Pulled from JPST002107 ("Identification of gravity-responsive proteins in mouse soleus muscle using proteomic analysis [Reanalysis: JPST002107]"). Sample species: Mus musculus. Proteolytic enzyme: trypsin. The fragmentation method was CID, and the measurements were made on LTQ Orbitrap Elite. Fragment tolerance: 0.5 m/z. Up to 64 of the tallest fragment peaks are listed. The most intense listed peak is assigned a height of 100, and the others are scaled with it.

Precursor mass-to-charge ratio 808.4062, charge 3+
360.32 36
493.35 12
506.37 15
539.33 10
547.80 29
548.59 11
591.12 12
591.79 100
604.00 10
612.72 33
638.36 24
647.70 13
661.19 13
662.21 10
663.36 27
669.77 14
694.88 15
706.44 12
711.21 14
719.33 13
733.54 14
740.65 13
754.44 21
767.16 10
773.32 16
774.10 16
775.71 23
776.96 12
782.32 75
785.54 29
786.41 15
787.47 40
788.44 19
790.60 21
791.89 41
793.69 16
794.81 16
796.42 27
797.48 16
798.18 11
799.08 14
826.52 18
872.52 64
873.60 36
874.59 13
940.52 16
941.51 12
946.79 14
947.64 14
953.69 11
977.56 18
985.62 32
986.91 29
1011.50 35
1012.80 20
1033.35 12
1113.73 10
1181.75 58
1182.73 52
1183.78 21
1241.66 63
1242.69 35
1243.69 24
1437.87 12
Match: RLETYYNATEPVISFYDK(cm)R
Chance of being right: 0.35
Precursor neutral mass: 2422.197 Da
Fragment annotation:
  591.79 y9++
  1241.66 b10
  1242.69 b10 13C
  1011.50 b8
  663.36 b5
  826.52 b6
  940.52 b7
  506.37 b8++
  669.77 b11++ or y16-H2O+++
  941.51 b7 13C
  1437.87 b12
  953.69 y15-H2O++
  767.16 b13-H2O++